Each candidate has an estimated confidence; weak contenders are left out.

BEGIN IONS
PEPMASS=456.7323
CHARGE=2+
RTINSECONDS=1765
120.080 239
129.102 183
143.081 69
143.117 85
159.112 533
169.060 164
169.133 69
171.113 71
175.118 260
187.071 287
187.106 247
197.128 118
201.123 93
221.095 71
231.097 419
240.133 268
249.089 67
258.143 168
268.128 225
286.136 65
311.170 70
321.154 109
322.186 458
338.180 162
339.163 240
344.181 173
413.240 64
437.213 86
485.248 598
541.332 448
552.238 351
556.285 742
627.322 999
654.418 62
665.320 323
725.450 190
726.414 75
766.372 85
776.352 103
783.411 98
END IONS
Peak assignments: 627.32 (y5), 556.29 (y4), 485.25 (y3), 187.07 (b2), 175.12 (y1), 339.16 (b4-H2O), 120.08 (imm F), 268.13 (b3-H2O), 258.14 (a3), 169.06 (b2-H2O), 338.18 (y2), 321.15 (y2-NH3), 783.41 (y7), 143.12 (internal VA-CO), 171.11 (internal VA), 143.08 (internal AA), 286.14 (b3)
Peptide: EGVAAFYR
Estimated confidence: 99%
Modifications: none
Chemical formula: C42H61N11O12
Calculated monoisotopic mass: 911.4501 Da
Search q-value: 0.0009
From protein: Mitoferrin (mfn-1, Q23125)
Location: 163-170
Species: Caenorhabditis elegans

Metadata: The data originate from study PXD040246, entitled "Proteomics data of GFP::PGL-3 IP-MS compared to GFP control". Organism: Caenorhabditis elegans. Sample conditions: material: embryos; treatment: heat stress (26 °C); extract: GFP-Trap immunoprecipitation. The proteins were cleaved with trypsin. Setup: Orbitrap Exploris 480, HCD.